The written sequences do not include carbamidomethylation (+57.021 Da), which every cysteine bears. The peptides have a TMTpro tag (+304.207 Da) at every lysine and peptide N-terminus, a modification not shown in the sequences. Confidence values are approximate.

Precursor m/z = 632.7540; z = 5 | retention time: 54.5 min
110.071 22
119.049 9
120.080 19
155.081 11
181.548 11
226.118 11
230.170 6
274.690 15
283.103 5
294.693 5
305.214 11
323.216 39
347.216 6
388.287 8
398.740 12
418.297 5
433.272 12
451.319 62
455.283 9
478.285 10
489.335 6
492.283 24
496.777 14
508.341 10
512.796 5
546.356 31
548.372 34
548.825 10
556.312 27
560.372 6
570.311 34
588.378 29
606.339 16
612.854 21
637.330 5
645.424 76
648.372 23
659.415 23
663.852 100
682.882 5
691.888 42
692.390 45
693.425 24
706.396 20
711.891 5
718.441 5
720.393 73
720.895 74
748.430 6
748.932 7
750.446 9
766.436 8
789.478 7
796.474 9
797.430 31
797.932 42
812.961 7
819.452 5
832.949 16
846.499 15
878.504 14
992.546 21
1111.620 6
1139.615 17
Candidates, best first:
#1 ALASAAGHLDDLPGALSALSDLHAHK, 99%
Calculated mass: 3158.7333 Da
Error: +0.1 ppm
Intensity explained: 63%
Bonds covered: 22 of 25
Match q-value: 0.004
Neutral mass: 3158.734 Da
Ions assigned: {"451.319": "y1", "588.378": "y2", "294.693": "y2(2+)", "659.415": "y3", "796.474": "y4", "398.740": "y4(2+)", "455.283": "y5(2+)", "512.796": "y6(2+)", "1111.620": "y7", "556.312": "y7(2+)", "612.854": "y8(2+)", "648.372": "y9(2+)", "691.888": "y10(2+)", "748.430": "y11(2+)", "489.335": "b2", "560.372": "b3", "718.441": "b5", "789.478": "b6", "846.499": "b7", "492.283": "b8(2+)", "548.825": "b9(2+)", "606.339": "b10(2+)", "663.852": "b11(2+)", "720.393": "b12(2+)", "797.430": "b14(2+)", "832.949": "b15(2+)", "682.882": "y10-H2O(2+)", "155.081": "internal-PG", "226.118": "internal-PGA", "110.071": "imm(H)", "305.214": "intact tag", "692.390": "y10(2+) iso1", "720.895": "b12(2+) iso1", "748.932": "y11(2+) iso1", "797.932": "b14(2+) iso1"}

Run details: Origin (species): Mus musculus. Enzyme: trypsin. Tandem mass spectra were obtained on Orbitrap Eclipse by means of HCD fragmentation.